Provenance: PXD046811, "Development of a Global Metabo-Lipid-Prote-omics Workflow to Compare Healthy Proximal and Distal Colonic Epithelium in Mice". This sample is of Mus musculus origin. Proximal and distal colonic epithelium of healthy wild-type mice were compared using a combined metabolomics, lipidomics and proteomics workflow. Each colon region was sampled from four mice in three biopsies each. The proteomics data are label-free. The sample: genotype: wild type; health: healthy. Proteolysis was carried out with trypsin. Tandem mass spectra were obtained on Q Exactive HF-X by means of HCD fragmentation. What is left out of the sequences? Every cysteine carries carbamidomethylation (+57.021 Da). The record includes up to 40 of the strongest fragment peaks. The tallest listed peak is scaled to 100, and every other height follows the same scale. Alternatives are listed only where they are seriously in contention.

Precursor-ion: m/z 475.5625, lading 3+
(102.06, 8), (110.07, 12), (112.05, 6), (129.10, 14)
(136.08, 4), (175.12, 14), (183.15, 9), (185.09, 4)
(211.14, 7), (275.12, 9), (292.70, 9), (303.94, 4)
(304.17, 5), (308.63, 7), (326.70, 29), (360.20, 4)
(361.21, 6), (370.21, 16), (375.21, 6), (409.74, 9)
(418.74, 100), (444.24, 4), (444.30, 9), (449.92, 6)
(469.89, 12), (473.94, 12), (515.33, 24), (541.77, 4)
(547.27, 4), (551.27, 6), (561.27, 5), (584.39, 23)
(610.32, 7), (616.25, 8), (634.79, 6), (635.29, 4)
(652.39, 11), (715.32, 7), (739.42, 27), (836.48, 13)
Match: RGEVSCFREER
Estimated probability: 90%
Precursor error: +2.1 ppm | Cleavages seen: 4 of 10 | From protein: Myotonin-protein kinase (Dmpk, P54265) | Protein's organism: Mus musculus | Order taken from the database: G2-E3, V4-E9
Labelled peaks:
(102.06, 8) Imm-E, (110.07, 12) ?, (112.05, 6) ?, (129.10, 14) ?
(136.08, 4) ?, (175.12, 14) y1+, (183.15, 9) ?, (185.09, 4) ?
(211.14, 7) ?, (275.12, 9) ?, (292.70, 9) ?, (303.94, 4) ?
(304.17, 5) y2+, (308.63, 7) ?, (326.70, 29) ?, (360.20, 4) ?
(361.21, 6) ?, (370.21, 16) ?, (375.21, 6) ?, (409.74, 9) ?
(418.74, 100) ?, (444.24, 4) ?, (444.30, 9) ?, (449.92, 6) ?
(469.89, 12) prec-NH3+++, (473.94, 12) ?, (515.33, 24) ?, (541.77, 4) y8++
(547.27, 4) ?, (551.27, 6) ?, (561.27, 5) b9++, (584.39, 23) ?
(610.32, 7) ?, (616.25, 8) ?, (634.79, 6) y10++, (635.29, 4) ?
(652.39, 11) ?, (715.32, 7) ?, (739.42, 27) ?, (836.48, 13) ?